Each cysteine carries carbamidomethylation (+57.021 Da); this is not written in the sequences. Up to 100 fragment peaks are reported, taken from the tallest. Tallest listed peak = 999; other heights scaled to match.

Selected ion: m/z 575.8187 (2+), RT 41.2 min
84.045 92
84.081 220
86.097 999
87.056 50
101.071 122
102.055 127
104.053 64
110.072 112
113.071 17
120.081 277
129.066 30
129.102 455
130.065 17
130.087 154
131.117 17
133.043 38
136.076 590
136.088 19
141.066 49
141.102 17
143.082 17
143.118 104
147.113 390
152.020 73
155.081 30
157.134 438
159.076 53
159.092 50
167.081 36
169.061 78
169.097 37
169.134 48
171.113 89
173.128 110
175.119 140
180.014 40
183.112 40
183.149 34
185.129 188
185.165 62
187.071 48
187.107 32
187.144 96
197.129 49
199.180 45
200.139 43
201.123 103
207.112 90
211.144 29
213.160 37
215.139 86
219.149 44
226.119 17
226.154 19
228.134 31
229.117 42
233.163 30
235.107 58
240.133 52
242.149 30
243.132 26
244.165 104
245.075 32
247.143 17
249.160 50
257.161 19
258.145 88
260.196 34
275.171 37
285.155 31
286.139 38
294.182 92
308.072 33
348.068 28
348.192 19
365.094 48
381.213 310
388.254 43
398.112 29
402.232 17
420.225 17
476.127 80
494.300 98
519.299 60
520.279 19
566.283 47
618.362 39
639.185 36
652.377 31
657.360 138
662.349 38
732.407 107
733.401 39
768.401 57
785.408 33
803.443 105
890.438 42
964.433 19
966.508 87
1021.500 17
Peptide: ALYANVMLQK, 0.99
Formula: C52H87N13O14S | Theoretical neutral mass: 1149.6216 Da | Precursor error: +1.1 ppm | Explained intensity: 50% | Bonds covered: 8 of 9 | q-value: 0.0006 | Residues whose order the peaks leave open: A1-L2
Fragment assignments: 86.097: imm. L/I | 136.076: imm. Y | 129.102: y1-H2O | 157.134: a2 | 147.113: y1 | 84.081: imm. K-NH3 | 185.129: b2 | 130.087: y1-NH3 | 101.071: imm. Q | 732.407: y6 | 803.443: y7 | 84.045: imm. Q-NH3 | 258.145: y2-NH3 | 966.508: y8 | 104.053: imm. M | 519.299: y4 | 87.056: imm. N | 388.254: y3 | 618.362: y5 | 275.171: y2 | 285.155: ANV internal | 257.161: y2-H2O | 348.192: b3

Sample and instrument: Cleavage enzyme: trypsin.